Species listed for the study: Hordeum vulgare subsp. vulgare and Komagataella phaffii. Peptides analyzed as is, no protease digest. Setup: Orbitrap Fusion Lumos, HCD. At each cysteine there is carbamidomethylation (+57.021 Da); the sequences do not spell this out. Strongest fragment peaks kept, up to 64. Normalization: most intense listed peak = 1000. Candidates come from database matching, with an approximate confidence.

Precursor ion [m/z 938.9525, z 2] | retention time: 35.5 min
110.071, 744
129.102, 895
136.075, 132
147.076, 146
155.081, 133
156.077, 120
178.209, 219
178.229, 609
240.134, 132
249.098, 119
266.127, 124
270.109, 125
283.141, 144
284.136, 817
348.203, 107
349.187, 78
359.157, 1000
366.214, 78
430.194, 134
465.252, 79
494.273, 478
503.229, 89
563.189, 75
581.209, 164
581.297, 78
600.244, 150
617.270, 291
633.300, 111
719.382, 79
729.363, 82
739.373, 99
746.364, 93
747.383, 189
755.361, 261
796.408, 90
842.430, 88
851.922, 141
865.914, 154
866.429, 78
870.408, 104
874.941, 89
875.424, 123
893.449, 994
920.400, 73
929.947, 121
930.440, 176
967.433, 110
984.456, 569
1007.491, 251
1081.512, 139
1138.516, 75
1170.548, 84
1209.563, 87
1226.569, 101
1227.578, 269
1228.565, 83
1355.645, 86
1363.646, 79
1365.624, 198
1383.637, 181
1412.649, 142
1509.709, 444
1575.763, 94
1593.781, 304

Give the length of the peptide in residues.
Residues: 18.

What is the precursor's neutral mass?
It comes to 1875.890 Da, via (m/z − 1.00728) × 2.

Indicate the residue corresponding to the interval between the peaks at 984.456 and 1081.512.
The peaks are 97.056 apart, matching proline (P) with residue mass 97.053.

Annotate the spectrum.
147.08 y(1) | 284.14 y(2) | 494.27 y(4) | 581.30 y(5) | 739.37 y(7) | 796.41 y(8) | 893.45 y(9) | 1007.49 y(10) | 1170.55 y(11) | 1227.58 y(12) | 1355.65 y(13) | 1412.65 y(14) | 1509.71 y(15) | 755.36 y(15)²⁺ | 465.25 b(4) | 870.41 b(8) | 984.46 b(9) | 1081.51 b(10) | 1138.52 b(11) | 1383.64 b(14) | 1593.78 b(16) | 865.91 b(17)²⁺ | 266.13 y(2)-H2O | 875.42 y(9)-H2O | 1209.56 y(12)-H2O | 746.36 y(15)-H2O²⁺ | 633.30 b(6)-NH3 | 967.43 b(9)-NH3 | 1365.62 b(14)-H2O | 1575.76 b(16)-H2O | 929.95 parent-H2O²⁺ | 930.44 parent-NH3²⁺ | 155.08 internal-PG | 283.14 internal-PGQ | 348.20 internal-PLH | 503.23 internal-PGQGY | 617.27 internal-PGQGYN | 110.07 imm. H | 136.08 imm. Y

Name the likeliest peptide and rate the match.
[Gln->pyro-Glu]-QQKPGQGYNPGGTSPLHQ (almost certain)

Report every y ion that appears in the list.
y1, y2, y4, y5, y7, y8, y9, y10, y11, y12, y13, y14 and y15.

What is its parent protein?
D hordein (A0A8I6WKF6, Hordeum vulgare), residues 494 to 511 (not unique: other genes encoding it, 2).

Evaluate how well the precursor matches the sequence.
Theory gives m/z 938.9505; the error is then +2.2 ppm.